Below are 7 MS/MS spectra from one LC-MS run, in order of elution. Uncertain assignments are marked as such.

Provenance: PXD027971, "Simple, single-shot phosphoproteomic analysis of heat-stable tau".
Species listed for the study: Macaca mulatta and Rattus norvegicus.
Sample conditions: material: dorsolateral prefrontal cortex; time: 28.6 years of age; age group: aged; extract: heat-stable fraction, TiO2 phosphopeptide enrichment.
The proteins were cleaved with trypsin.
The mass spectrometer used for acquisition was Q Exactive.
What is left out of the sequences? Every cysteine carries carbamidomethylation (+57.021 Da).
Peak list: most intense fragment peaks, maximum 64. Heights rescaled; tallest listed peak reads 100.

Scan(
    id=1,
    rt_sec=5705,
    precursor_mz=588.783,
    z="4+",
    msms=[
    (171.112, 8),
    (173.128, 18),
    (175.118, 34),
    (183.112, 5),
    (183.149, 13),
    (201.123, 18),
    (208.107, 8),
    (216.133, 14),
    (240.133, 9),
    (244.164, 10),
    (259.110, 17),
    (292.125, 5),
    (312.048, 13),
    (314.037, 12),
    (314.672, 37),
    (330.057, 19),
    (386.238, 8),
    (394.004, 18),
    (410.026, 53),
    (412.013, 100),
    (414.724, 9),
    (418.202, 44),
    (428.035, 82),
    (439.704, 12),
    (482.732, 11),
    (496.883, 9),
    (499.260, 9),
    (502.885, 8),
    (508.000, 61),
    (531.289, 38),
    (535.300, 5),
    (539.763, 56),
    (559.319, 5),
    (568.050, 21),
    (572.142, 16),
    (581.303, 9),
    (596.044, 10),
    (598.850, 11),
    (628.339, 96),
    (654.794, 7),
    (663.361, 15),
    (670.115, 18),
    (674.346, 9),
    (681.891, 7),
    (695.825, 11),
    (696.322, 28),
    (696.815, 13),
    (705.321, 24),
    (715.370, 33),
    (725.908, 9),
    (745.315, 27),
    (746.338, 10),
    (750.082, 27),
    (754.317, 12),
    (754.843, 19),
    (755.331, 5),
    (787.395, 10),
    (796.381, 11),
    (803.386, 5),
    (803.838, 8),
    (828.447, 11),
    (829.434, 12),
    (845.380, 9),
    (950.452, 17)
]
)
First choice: QPGLRQPS[Phospho]PSHDGSLSPLQDR
Conf.: favoured, 70%
Close rivals: QPGLRQPSPS[Phospho]HDGSLSPLQDR - outside chance, 10%; QPGLRQPSPSHDGS[Phospho]LSPLQDR - outside chance, 5%
Interpreted peaks, taking the likeliest candidate:
m/z 628.339: y(5)+
m/z 418.202: y(3)+
m/z 531.289: y(4)+
m/z 314.672: y(5)++
m/z 175.118: y(1)+
m/z 715.370: y(6)+
m/z 696.322: y(13)-NH3++
m/z 663.361: b(6)-NH3+
m/z 754.317: b(14)-NH3++
m/z 828.447: y(7)+
m/z 208.107: b(2)-H2O+
m/z 535.300: b(5)-NH3+

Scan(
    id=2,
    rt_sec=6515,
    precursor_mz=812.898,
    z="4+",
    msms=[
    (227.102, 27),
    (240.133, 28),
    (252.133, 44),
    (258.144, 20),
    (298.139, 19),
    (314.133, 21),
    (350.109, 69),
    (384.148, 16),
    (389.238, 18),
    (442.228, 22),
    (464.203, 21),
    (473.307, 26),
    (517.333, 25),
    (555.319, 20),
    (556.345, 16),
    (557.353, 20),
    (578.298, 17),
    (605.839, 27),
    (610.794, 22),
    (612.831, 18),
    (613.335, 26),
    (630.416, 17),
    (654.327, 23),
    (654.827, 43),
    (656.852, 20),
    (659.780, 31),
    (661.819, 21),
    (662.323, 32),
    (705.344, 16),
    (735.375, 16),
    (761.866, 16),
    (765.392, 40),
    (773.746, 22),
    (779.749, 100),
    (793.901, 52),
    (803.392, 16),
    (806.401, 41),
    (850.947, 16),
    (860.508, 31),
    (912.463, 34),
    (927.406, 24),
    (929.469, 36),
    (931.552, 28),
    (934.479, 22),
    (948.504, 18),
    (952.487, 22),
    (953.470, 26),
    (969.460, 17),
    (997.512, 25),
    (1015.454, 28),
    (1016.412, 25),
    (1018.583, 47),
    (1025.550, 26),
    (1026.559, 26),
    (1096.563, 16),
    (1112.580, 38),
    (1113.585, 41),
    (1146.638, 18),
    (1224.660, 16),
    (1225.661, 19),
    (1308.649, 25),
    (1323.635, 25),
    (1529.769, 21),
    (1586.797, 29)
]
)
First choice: NVPAT[Phospho]PPRTGS[Phospho]PLTIGPGNDQSATEIKIEK
Conf.: favoured, 65%
Close rivals: NVPATPPRTGS[Phospho]PLT[Phospho]IGPGNDQSATEIKIEK - outside chance, 10%; NVPATPPRT[Phospho]GS[Phospho]PLTIGPGNDQSATEIKIEK - outside chance, 5%; NVPAT[Phospho]PPRTGSPLT[Phospho]IGPGNDQSATEIKIEK - outside chance, 5%
Interpreted peaks, taking the likeliest candidate:
m/z 350.109: int(PAT[Phospho])
m/z 793.901: y(15)++
m/z 1018.583: y(9)+
m/z 765.392: y(14)++
m/z 860.508: y(7)+
m/z 1586.797: y(15)+
m/z 931.552: y(8)+
m/z 997.512: y(19)-NH3++
m/z 517.333: y(4)+
m/z 1529.769: y(14)+
m/z 258.144: y(2)-H2O+
m/z 1146.638: y(10)+
m/z 389.238: y(3)+
m/z 948.504: y(18)-H2O++
m/z 630.416: y(5)+
m/z 384.148: int(PGND)

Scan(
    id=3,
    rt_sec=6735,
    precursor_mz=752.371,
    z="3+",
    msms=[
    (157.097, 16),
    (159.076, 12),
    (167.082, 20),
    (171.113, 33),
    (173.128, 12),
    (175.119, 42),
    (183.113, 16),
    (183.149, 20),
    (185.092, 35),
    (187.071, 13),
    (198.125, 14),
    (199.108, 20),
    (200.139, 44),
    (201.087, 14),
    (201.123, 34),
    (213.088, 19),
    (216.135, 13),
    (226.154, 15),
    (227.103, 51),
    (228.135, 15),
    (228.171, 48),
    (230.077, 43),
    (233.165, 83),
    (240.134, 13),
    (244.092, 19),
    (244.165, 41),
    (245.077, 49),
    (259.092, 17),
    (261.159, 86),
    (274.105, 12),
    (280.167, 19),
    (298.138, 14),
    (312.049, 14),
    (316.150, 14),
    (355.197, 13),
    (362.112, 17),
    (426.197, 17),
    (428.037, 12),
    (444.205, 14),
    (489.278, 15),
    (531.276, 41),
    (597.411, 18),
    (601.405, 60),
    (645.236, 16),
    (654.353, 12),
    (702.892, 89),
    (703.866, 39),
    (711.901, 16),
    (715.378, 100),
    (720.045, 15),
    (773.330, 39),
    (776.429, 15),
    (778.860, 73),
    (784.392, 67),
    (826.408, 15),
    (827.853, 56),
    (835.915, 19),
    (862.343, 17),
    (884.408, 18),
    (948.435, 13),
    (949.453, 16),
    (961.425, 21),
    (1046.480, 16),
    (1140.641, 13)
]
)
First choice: FLVKIPEESSDKS[Phospho]PETVNR
Conf.: probable, 85%
Close rivals: none found
Molecular formula: C95H156N25O36P
Interpreted peaks:
m/z 715.378: y(6)+
m/z 261.159: b(2)+
m/z 233.165: a(2)+
m/z 778.860: y(14)-H3PO4++
m/z 784.392: y(7)-H3PO4+
m/z 601.405: b(5)+
m/z 827.853: y(14)++
m/z 175.119: y(1)+
m/z 884.408: y(15)++
m/z 645.236: int(PEESSD)
m/z 489.278: y(4)+
m/z 444.205: int(ETVN)
m/z 948.435: y(16)++

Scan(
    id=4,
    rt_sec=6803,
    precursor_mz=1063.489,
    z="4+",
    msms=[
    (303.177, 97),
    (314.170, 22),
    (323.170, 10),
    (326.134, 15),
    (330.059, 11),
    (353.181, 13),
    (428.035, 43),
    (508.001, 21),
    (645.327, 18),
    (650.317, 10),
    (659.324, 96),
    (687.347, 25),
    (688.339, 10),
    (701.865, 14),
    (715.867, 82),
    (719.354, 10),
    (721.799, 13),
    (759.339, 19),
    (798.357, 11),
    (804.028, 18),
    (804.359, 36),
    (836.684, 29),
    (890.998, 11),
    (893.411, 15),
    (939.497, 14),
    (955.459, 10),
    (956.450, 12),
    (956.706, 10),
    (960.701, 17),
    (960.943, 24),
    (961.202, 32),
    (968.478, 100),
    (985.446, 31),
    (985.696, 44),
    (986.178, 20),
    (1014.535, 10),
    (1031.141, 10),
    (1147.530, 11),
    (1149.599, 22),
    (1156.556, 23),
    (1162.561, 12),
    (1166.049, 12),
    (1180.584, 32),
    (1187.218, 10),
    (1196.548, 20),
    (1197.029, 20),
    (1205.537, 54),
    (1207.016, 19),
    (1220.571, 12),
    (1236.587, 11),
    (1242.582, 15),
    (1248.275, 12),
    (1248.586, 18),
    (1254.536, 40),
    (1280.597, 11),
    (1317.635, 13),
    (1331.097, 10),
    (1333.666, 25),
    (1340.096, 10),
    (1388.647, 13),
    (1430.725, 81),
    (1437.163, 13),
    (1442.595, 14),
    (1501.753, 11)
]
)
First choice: LEAPPSPSLGSGLGTEHLPPQPTESSS[Phospho]PERS[Phospho]PPSPATDQR
Conf.: outside chance, 20%
Close rivals: LEAPPSPSLGSGLGTEHLPPQPTES[Phospho]SSPERS[Phospho]PPSPATDQR - outside chance, 10%; LEAPPSPSLGSGLGTEHLPPQPT[Phospho]ESSSPERS[Phospho]PPSPATDQR - outside chance, 5%; LEAPPSPSLGSGLGTEHLPPQPTESS[Phospho]SPERS[Phospho]PPSPATDQR - outside chance, 5%
Interpreted peaks, taking the likeliest candidate:
m/z 968.478: y(9)+
m/z 303.177: y(2)+
m/z 1205.537: y(22)-H3PO4++
m/z 1254.536: y(22)++
m/z 836.684: y(22)+++
m/z 687.347: y(6)+
m/z 314.170: b(3)+
m/z 759.339: y(13)++
m/z 353.181: int(APPS)
m/z 323.170: int(PPQ)
m/z 650.317: int(PPQPTE)

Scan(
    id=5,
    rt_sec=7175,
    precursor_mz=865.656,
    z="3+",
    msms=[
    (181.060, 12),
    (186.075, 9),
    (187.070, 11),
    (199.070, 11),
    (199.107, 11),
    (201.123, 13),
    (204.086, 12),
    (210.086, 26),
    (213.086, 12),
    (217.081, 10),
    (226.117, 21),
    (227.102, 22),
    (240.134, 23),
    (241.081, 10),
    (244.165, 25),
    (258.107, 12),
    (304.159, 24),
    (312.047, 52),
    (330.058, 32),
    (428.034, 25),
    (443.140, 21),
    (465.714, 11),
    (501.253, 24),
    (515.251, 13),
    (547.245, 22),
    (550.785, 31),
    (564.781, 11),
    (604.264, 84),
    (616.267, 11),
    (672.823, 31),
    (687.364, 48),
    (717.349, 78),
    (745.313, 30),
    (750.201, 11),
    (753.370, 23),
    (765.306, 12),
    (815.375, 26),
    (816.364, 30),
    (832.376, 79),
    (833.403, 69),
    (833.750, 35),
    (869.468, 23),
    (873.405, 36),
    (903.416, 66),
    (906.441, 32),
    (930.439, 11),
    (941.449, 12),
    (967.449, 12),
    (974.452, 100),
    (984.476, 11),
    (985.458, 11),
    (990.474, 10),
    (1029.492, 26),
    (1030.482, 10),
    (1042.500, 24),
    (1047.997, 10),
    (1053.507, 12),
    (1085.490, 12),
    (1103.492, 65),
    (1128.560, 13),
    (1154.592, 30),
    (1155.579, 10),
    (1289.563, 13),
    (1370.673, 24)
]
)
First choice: S[Phospho]AS[Phospho]PDDDLGSSNWEAADLGNEER
Conf.: uncertain, 50%
Close rivals: SAS[Phospho]PDDDLGS[Phospho]SNWEAADLGNEER - outside chance, 20%; SAS[Phospho]PDDDLGSS[Phospho]NWEAADLGNEER - outside chance, 10%
Interpreted peaks, taking the likeliest candidate:
m/z 974.452: y(9)+
m/z 604.264: y(5)+
m/z 832.376: y(7)+
m/z 717.349: y(6)+
m/z 903.416: y(8)+
m/z 1103.492: y(10)+
m/z 304.159: y(2)+
m/z 547.245: y(4)+
m/z 443.140: int(PDDD)
m/z 1289.563: y(11)+
m/z 258.107: int(AAD)
m/z 1085.490: y(10)-H2O+
m/z 750.201: b(7)-H3PO4+

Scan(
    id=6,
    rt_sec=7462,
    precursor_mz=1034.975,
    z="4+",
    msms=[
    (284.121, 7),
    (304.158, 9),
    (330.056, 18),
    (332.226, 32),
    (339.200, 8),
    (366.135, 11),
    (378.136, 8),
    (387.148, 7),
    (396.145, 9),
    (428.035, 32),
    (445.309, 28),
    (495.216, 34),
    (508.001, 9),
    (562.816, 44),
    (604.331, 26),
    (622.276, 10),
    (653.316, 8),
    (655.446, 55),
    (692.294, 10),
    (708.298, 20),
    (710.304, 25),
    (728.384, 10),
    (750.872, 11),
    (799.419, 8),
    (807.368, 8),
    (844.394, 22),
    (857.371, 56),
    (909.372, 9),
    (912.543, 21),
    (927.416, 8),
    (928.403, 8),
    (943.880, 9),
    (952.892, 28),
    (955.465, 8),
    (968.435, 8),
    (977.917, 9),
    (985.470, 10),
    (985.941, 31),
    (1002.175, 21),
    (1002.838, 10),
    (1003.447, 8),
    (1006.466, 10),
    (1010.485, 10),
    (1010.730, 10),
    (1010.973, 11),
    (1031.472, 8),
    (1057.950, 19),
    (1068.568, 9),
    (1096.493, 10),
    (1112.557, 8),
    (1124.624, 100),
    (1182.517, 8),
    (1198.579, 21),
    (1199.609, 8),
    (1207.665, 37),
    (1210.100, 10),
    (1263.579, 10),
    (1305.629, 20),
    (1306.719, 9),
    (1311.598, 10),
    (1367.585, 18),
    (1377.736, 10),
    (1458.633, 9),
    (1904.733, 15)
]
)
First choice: HEEVSQFKEEGDASEDSPLSSASSQAVT[Phospho]PDEQPILGKK
Conf.: probable, 90%
Close rivals: none found
Molecular formula: C171H271N46O71P
Interpreted peaks:
m/z 1124.624: y(10)+
m/z 857.371: b(7)+
m/z 655.446: y(6)+
m/z 562.816: y(10)++
m/z 1207.665: y(11)-H3PO4+
m/z 495.216: b(4)+
m/z 332.226: y(3)+
m/z 952.892: b(17)++
m/z 445.309: y(4)+
m/z 604.331: y(11)-H3PO4++
m/z 710.304: b(6)+
m/z 912.543: y(8)+
m/z 708.298: b(12)++
m/z 1305.629: y(11)+
m/z 1057.950: b(19)++
m/z 1904.733: b(17)+
m/z 1010.973: p-H3PO4++++ 2nd isotope
m/z 1096.493: b(9)-H2O+
m/z 1010.730: p-H3PO4++++ isotope
m/z 985.470: b(8)+
m/z 1010.485: p-H3PO4++++
m/z 622.276: b(10)++
m/z 692.294: b(6)-H2O+
m/z 396.145: b(3)+
m/z 909.372: b(16)++
m/z 943.880: b(17)-H2O++
m/z 1306.719: y(12)-H3PO4+
m/z 653.316: y(11)++
m/z 968.435: b(8)-NH3+
m/z 339.200: int(QPI)
m/z 378.136: b(3)-H2O+

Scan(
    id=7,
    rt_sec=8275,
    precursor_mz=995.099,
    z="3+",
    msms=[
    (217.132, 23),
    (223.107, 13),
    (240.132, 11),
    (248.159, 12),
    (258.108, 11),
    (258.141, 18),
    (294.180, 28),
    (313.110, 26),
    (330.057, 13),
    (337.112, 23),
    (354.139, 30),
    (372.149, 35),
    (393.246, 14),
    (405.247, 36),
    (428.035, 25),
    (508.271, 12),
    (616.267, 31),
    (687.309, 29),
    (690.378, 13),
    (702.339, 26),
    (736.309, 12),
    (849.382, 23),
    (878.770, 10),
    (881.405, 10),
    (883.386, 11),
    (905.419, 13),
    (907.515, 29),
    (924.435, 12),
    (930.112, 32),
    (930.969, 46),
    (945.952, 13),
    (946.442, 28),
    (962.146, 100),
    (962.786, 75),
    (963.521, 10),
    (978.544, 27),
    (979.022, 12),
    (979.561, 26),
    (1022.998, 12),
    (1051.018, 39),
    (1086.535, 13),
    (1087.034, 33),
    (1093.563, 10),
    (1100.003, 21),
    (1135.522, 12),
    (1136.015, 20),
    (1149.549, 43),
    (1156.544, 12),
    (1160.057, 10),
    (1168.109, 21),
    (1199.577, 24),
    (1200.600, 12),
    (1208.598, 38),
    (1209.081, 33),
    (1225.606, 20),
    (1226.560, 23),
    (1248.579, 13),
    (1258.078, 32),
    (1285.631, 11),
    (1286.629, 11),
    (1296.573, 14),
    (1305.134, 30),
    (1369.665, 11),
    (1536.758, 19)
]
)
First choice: TGSGS[Phospho]PFAGNS[Phospho]PAREGEQDAASLKDVFK
Conf.: uncertain, 55%
Close rivals: T[Phospho]GSGSPFAGNS[Phospho]PAREGEQDAASLKDVFK - outside chance, 20%; TGS[Phospho]GSPFAGNS[Phospho]PAREGEQDAASLKDVFK - outside chance, 15%
Interpreted peaks, taking the likeliest candidate:
m/z 930.969: y(17)++
m/z 1051.018: y(20)-H3PO4++
m/z 1208.598: y(23)-H3PO4++
m/z 372.149: b(5)-H3PO4+
m/z 1209.081: y(22)++
m/z 1087.034: y(21)-H3PO4++ isotope
m/z 616.267: b(7)-H3PO4+
m/z 907.515: y(8)+
m/z 687.309: b(8)-H3PO4+
m/z 294.180: y(2)+
m/z 978.544: y(9)+
m/z 1100.003: y(20)++
m/z 1136.015: y(21)++ isotope
m/z 1536.758: y(14)+
m/z 393.246: y(3)+
m/z 1296.573: b(26)-H3PO4++
m/z 1248.579: y(23)-H2O++
m/z 1086.535: y(21)-H3PO4++
m/z 508.271: y(4)+
m/z 1135.522: y(21)++
m/z 258.108: int(DAA)
m/z 1160.057: y(22)-H3PO4++
m/z 1093.563: y(10)+